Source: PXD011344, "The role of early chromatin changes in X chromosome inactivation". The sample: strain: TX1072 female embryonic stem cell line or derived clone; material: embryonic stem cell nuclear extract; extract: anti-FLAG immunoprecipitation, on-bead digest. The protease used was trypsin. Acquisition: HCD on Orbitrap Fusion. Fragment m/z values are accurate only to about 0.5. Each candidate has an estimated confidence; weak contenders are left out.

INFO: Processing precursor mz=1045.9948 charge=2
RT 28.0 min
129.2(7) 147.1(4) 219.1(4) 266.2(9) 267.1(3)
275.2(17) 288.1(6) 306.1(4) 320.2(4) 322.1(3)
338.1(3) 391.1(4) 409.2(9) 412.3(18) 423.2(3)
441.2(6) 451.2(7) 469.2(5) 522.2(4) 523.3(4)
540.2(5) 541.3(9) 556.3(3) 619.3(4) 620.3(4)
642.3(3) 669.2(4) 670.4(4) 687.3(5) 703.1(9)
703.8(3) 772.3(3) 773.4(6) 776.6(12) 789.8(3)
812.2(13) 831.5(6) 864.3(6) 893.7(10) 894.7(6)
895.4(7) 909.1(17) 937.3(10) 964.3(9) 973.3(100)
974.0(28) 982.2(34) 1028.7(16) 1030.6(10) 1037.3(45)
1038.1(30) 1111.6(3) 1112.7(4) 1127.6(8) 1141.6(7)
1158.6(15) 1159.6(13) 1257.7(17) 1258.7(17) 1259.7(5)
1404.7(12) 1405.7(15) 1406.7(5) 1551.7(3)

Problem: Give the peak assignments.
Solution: 973.3 = b16²⁺ | 1037.3 = precursor-H2O²⁺ | 412.3 = y3 | 275.2 = y2 | 909.1 = b15²⁺ | 1257.7 = y10 | 1158.6 = y9 | 812.2 = y13²⁺ | 1159.6 = y9 iso1 | 1404.7 = y11 | 776.6 = y12²⁺ | 1030.6 = y8 | 893.7 = y14²⁺ | 937.3 = y15²⁺ | 541.3 = y4 | 703.1 = y11²⁺ | 129.2 = y1-H2O | 451.2 = b4-H2O | 1141.6 = y9-NH3 | 441.2 = a4 | 288.1 = b3-H2O | 469.2 = b4 | 540.2 = b5 | 687.3 = b6 | 306.1 = b3 | 620.3 = y10-H2O²⁺ | 147.1 = y1 | 522.2 = b5-H2O | 219.1 = b2 | 669.2 = b6-H2O | 670.4 = y5 | 1551.7 = y12

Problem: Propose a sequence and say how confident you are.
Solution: MSSYAFFVQTCREEHKK (0.99)

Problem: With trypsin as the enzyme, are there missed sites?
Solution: n = 2; after R12 and K16.

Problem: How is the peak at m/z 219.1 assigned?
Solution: m/z 219.1 corresponds to b2, i.e. the first 2 residues (MS), charge 1+.

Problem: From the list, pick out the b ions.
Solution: b2, b3, b4, b5, b6, b15 and b16.